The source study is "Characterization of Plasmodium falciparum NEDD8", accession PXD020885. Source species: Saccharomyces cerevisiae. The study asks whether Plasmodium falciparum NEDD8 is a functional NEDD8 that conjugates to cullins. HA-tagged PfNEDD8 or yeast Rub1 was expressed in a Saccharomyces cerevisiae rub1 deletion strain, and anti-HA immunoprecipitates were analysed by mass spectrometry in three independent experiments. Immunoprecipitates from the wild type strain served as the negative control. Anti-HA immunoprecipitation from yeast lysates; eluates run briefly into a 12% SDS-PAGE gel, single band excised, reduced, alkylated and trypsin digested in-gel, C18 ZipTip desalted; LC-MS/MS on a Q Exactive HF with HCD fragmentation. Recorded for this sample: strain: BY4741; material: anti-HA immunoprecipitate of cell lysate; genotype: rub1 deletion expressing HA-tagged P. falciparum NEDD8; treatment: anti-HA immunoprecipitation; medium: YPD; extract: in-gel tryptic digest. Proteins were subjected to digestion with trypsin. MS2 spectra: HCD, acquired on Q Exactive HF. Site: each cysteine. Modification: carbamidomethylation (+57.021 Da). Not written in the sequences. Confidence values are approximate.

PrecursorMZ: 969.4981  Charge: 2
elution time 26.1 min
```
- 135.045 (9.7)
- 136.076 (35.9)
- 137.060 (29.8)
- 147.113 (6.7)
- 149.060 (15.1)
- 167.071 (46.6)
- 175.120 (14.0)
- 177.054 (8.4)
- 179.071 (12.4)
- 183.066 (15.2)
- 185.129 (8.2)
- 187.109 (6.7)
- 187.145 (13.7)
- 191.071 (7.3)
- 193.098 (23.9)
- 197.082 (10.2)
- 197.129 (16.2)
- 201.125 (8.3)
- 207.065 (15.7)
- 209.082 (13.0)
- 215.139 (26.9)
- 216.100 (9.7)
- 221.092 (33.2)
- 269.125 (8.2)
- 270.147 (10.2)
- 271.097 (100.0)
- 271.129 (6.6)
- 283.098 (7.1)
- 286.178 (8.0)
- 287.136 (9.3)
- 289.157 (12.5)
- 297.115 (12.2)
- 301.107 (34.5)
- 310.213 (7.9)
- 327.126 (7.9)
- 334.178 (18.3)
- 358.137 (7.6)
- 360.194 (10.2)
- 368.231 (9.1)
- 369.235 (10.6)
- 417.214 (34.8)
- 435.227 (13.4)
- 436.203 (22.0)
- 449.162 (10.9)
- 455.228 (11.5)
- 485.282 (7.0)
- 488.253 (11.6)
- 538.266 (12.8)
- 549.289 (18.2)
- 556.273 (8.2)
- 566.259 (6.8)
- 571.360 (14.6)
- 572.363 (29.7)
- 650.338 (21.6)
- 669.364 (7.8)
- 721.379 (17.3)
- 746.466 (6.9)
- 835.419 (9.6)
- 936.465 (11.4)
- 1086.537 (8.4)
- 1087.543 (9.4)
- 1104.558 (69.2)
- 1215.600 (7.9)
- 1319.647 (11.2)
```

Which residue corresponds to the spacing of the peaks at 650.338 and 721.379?
Difference 71.041, in line with alanine (A) (residue mass 71.037).

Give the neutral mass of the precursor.
1936.982 Da = 2 × (m/z − 1.00728).

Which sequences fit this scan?
GYLTLASQPATNATLSSDK
Estimated probability: 0.99

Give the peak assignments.
136.076 imm Y; 147.113 y1; 193.098 a2; 221.092 b2; 269.125 internal ASQ-H2O; 270.147 internal PAT; 286.178 internal TLA; 287.136 internal ASQ; 334.178 b3; 417.214 b4-H2O; 435.227 b4; 436.203 y4; 455.228 internal PATNA; 549.289 y5; 556.273 internal PATNAT; 650.338 y6; 721.379 y7; 835.419 y8; 936.465 y9; 1104.558 y11; 1215.600 y12-NH3; 1319.647 y13

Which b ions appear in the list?
b2, b3 and b4.

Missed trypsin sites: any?
None were missed.